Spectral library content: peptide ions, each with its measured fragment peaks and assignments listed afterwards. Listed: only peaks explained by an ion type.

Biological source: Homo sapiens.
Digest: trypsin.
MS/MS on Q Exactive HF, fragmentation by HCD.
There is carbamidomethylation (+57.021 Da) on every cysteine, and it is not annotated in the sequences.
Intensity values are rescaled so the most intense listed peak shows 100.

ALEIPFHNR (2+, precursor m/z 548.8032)
120.081,50 (immonium F)
157.134,40 (a2)
175.119,19 (y1)
185.128,55 (b2)
314.171,33 (b3)
335.675,17 (y5++)
670.342,100 (y5)
783.426,9 (y6)
912.467,17 (y7)
Estimated confidence: 90%

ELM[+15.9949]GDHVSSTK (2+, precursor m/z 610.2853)
129.102,55 (y1-H2O)
130.086,42 (y1-NH3)
147.113,53 (y1)
215.139,100 (a2)
243.134,20 (b2)
248.161,30 (y2)
335.193,22 (y3)
372.159,31 (b3-H2O)
422.225,72 (y4)
457.222,54 (y9-CH4SO++)
489.221,45 (y9++)
521.293,25 (y5)
545.764,22 (y10++)
601.280,81 (parent-H2O++)
658.352,44 (y6)
681.265,19 (b6-H2O)
830.400,76 (y8)
913.439,40 (y9-CH4SO)
977.435,30 (y9)
Estimated confidence: 99%